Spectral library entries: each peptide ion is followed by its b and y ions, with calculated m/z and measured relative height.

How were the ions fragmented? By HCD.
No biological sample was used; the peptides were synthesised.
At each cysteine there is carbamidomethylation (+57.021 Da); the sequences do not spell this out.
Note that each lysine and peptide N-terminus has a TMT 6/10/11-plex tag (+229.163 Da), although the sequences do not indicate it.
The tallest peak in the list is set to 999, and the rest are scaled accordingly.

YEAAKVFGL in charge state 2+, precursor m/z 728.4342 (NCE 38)
189.123:20 = y2
336.192:30 = y3
393.234:440 = b1
511.308:999 = b5++
522.276:599 = b2
560.842:929 = b6++
593.313:370 = b3
634.376:719 = b7++
662.887:400 = b8++
664.350:410 = b4
792.518:150 = y5
863.555:240 = y6
934.592:360 = y7
1021.608:40 = b5
1063.635:260 = y8
1120.677:20 = b6

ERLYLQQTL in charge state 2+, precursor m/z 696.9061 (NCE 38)
132.102:200 = y1
233.150:340 = y2
359.213:80 = b1
361.208:50 = y3
396.234:160 = b4++
452.776:220 = b5++
489.267:10 = y4
515.314:110 = b2
516.806:829 = b6++
517.803:20 = y8++
580.835:999 = b7++
628.398:40 = b3
631.359:350 = b8++
791.461:140 = b4
904.545:210 = b5
1032.604:340 = b6
1034.599:50 = y8
1160.662:90 = b7

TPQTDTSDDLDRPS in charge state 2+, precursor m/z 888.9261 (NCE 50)
203.103:999 = y2
331.218:709 = b1
359.204:779 = y3
474.231:50 = y4
556.329:140 = b3
587.315:340 = y5
657.377:30 = b4
702.342:160 = y6
772.404:90 = b5
817.369:30 = y7
904.401:20 = y8
1005.448:60 = y9
1190.537:10 = b9
1221.523:10 = y11

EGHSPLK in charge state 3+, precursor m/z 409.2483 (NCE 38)
277.150:480 = b3++
293.710:230 = y3++
320.666:200 = b4++
359.213:200 = b1
369.193:40 = b5++
376.276:999 = y1
416.234:729 = b2
425.735:30 = b6++
489.360:699 = y2
553.293:230 = b3
586.413:400 = y3
640.325:80 = b4
673.445:50 = y4

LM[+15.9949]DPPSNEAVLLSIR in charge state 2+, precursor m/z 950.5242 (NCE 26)
175.119:50 = y1
343.254:70 = b1
375.235:20 = y3
488.319:10 = y4
490.290:30 = b2
605.317:999 = b3
648.370:20 = y12++
771.509:30 = y7
1129.540:10 = b8
1198.679:10 = y11
1295.732:769 = y12
1299.645:10 = b10
1410.759:10 = y13
1557.794:10 = y14

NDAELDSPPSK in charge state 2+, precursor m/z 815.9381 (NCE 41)
344.213:260 = b1
376.276:320 = y1
459.240:999 = b2
463.308:110 = y2
530.277:320 = b3
560.361:450 = y3
657.413:909 = y4
659.320:709 = b4
744.445:480 = y5
772.404:180 = b5
859.472:70 = y6
887.431:719 = b6
972.556:40 = y7
974.463:190 = b7
1071.516:20 = b8
1101.599:20 = y8
1172.636:20 = y9

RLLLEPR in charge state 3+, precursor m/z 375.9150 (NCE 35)
175.119:280 = y1
193.639:170 = b1++
250.181:50 = b2++
272.172:999 = y2
306.723:130 = b3++
363.265:180 = b4++
386.271:20 = b1
401.214:70 = y3
427.787:360 = b5++
476.313:20 = b6++
514.298:120 = y4
612.439:20 = b3
627.382:30 = y5
725.523:10 = b4
740.466:20 = y6

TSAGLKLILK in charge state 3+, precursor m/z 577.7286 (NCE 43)
331.218:350 = b1
376.276:999 = y1
418.250:240 = b2
489.287:210 = b3
489.360:749 = y2
508.829:739 = b6++
536.897:170 = y5++
546.308:320 = b4
565.371:649 = b7++
593.439:90 = y6++
602.444:500 = y3
621.913:549 = b8++
657.468:150 = y8++
659.393:230 = b5
678.455:200 = b9++
700.984:250 = y9++
715.528:330 = y4
1016.650:40 = b6
1129.734:20 = b7
1242.819:40 = b8

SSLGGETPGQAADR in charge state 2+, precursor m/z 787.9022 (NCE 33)
175.119:999 = y1
290.146:50 = y2
317.202:320 = b1
361.183:70 = y3
404.234:380 = b2
432.220:100 = y4
517.318:330 = b3
560.279:30 = y5
574.340:140 = b4
617.300:30 = y6
631.361:140 = b5
714.353:400 = y7
760.404:589 = b6
815.401:300 = y8
861.452:759 = b7
944.443:50 = y9
1001.465:110 = y10
1015.526:80 = b9
1058.486:410 = y11
1143.584:100 = b10
1171.570:190 = y12
1214.621:90 = b11
1258.602:290 = y13
1285.659:50 = b12
1400.686:380 = b13

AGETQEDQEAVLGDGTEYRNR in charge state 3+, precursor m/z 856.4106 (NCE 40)
175.119:250 = y1
223.135:10 = y3++
289.162:140 = y2
301.207:170 = b1
304.667:270 = y4++
358.229:110 = b2
369.188:40 = y5++
419.712:20 = y6++
445.263:20 = y3
448.223:999 = y7++
487.271:559 = b3
505.736:30 = y8++
534.247:60 = y9++
588.319:420 = b4
590.789:80 = y10++
608.326:90 = y4
640.323:50 = y11++
675.842:100 = y12++
716.378:639 = b5
737.369:20 = y5
804.392:200 = y14++
838.417:10 = y6
845.420:450 = b6
861.906:30 = y15++
895.438:280 = y7
926.427:20 = y16++
960.447:839 = b7
990.456:40 = y17++
1010.465:30 = y8
1040.980:30 = y18++
1067.486:90 = y9
1088.506:210 = b8
1105.501:20 = y19++
1134.012:30 = y20++
1180.571:60 = y10
1197.056:50 = b20++
1217.548:250 = b9
1279.639:20 = y11
1288.585:190 = b10
1350.676:20 = y12
1387.654:50 = b11
1672.786:20 = b14

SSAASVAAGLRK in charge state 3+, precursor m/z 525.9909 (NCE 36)
266.692:80 = y2++
317.202:160 = b1
351.745:70 = y4++
376.276:849 = y1
387.263:100 = y5++
404.234:160 = b2
422.782:110 = y6++
475.271:280 = b3
515.832:140 = y8++
546.308:350 = b4
551.351:190 = y9++
586.869:270 = y10++
600.849:200 = b11++
630.385:729 = y11++
633.341:999 = b5
732.409:460 = b6
773.519:170 = y5
803.446:470 = b7
844.557:200 = y6
874.483:190 = b8
931.505:140 = b9
1030.657:130 = y8

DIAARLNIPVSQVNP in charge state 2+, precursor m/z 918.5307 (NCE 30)
116.071:30 = y1
230.114:70 = y2
329.182:30 = y3
345.197:50 = b1
458.281:20 = b2
529.318:20 = b3
548.837:20 = b8++
597.364:20 = b9++
600.355:20 = b4
646.898:50 = b10++
690.414:80 = b11++
754.443:490 = b12++
803.978:440 = b13++
853.478:50 = y8
860.999:999 = b14++
983.584:20 = b7
1096.668:160 = b8
1292.789:50 = b10
1378.780:20 = y13
1379.821:40 = b11
1491.864:30 = y14
1507.879:30 = b12
1606.948:70 = b13